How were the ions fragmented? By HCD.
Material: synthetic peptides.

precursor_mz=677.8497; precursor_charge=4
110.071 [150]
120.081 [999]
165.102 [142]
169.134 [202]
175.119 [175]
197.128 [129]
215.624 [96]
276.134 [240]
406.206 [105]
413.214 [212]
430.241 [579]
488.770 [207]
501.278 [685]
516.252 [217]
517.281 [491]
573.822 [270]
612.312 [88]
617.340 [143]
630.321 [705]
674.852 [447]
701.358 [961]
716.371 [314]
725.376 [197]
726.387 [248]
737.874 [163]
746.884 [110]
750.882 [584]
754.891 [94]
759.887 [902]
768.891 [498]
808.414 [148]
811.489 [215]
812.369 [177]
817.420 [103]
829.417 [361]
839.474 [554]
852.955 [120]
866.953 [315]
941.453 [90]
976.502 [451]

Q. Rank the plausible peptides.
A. RSNSAPLIHGLSDTSPVFQAEAPSAR
Posterior probability: 0.99

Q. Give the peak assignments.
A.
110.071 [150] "H immonium"
120.081 [999] "F immonium"
165.102 [142] "?"
169.134 [202] "PV-28 internal"
175.119 [175] "y1"
197.128 [129] "PV internal"
215.624 [96] "y4^2+"
276.134 [240] "FQ internal"
406.206 [105] "y8-18^2+"
413.214 [212] "y4-17"
430.241 [579] "y4"
488.770 [207] "b9^2+"
501.278 [685] "y5"
516.252 [217] "b5"
517.281 [491] "b10^2+"
573.822 [270] "b11^2+"
612.312 [88] "y6-18"
617.340 [143] "b12^2+"
630.321 [705] "y6"
674.852 [447] "b13^2+"
701.358 [961] "y7"
716.371 [314] "b14-18^2+"
725.376 [197] "b14^2+"
726.387 [248] "b7"
737.874 [163] "?"
746.884 [110] "?"
750.882 [584] "?"
754.891 [94] "?"
759.887 [902] "b15-18^2+"
768.891 [498] "b15^2+"
808.414 [148] "b16-18^2+"
811.489 [215] "?"
812.369 [177] "?"
817.420 [103] "b16^2+"
829.417 [361] "y8"
839.474 [554] "b8"
852.955 [120] "?"
866.953 [315] "b17^2+"
941.453 [90] "?"
976.502 [451] "?"